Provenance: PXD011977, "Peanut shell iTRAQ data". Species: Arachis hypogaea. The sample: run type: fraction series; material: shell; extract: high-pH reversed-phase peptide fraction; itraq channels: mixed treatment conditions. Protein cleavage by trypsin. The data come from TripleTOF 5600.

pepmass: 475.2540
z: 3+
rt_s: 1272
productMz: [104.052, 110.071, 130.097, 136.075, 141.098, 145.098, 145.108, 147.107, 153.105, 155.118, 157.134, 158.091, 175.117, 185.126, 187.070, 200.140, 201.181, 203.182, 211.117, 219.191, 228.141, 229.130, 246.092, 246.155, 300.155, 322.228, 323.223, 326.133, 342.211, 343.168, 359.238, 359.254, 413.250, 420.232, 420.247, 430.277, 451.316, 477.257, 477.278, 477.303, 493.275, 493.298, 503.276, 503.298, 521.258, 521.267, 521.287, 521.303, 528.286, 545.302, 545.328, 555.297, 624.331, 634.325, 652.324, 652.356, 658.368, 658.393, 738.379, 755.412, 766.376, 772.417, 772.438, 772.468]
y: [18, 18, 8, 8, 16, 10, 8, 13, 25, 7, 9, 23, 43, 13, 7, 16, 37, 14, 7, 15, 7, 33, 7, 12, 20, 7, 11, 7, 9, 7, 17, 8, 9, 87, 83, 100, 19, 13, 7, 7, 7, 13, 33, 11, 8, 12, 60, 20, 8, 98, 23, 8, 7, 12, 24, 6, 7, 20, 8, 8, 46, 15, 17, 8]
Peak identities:
ion	m/z
immonium M	104.052
y1-NH3	158.091
y1	175.117
internal-N(deam)A	187.070
y2-NH3	229.130
internal-MN	246.092
y2	246.155
internal-IN(deam)A	300.155
y3-NH3	342.211
y3	359.238
y4-NH3	413.250
b1	420.247
y4	430.277
a2	493.298
b2-H2O	503.276
b2	521.287
y5-NH3	528.286
y5	545.302
a3	624.331
b3-H2O	634.325
b3	652.324
y6	658.393
a4	738.379
y7-NH3	755.412
b4	766.376
y7	772.438
Candidates:
1. (itraq8)-DTMNIN(deam)ALAR (confident)
Mods: an iTRAQ 8-plex tag on the N-terminus and deamidation on N6
Formula: C52[13C]7H102N17[15N]O20S
Precursor mass error: -2.9 ppm
Matched intensity: 58%
Bonds covered: 9 of 9
Precursor neutral mass: 1422.740 Da
Residues whose order the peaks leave open: none